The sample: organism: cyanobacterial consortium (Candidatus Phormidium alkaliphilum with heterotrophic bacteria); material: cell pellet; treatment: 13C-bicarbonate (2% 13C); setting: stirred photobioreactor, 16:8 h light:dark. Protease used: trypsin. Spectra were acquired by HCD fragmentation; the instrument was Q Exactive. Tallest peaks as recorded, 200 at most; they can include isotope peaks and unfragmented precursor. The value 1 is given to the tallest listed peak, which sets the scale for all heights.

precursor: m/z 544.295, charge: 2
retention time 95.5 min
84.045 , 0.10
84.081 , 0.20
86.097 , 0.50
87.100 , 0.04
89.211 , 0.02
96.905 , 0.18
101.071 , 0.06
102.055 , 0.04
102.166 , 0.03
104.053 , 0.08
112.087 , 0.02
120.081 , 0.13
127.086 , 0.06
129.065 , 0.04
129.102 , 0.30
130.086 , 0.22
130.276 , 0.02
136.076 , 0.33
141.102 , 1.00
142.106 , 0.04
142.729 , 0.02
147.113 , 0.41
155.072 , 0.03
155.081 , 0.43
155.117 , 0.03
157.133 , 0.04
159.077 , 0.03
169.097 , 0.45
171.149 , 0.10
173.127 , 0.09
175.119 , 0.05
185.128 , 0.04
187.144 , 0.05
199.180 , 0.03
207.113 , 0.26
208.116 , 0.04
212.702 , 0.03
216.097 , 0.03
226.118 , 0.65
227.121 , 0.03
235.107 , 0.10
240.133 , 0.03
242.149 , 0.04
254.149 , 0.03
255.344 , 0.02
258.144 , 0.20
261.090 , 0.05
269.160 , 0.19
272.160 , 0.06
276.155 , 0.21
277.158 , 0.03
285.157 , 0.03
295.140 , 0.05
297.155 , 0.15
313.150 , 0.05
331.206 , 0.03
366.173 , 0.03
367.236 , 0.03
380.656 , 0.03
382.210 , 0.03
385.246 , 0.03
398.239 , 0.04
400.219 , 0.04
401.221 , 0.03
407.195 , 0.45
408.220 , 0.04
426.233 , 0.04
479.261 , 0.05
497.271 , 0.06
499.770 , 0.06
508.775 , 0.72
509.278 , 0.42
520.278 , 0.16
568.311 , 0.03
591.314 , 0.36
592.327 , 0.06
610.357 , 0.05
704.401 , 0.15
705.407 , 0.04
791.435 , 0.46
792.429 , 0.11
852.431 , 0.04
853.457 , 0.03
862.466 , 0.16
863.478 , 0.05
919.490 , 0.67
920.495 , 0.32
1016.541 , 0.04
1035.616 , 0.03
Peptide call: no peptide assigned